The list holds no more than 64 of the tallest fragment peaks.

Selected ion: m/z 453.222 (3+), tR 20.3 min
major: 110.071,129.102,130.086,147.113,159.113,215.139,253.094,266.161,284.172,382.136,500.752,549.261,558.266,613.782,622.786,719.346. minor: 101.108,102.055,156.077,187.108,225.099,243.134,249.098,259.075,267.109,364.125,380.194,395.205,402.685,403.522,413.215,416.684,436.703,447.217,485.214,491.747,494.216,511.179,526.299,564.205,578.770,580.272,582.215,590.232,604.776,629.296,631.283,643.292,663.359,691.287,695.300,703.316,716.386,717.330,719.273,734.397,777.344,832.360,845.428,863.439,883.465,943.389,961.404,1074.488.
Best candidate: unassigned

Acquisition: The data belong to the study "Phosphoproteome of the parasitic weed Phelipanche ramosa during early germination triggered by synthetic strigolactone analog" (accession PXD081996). Recorded for this sample: organism: Phelipanche ramosa; material: seeds. Protein digestion was performed with trypsin. For these measurements the instrument was Orbitrap Exploris 240 and fragmentation was done by HCD.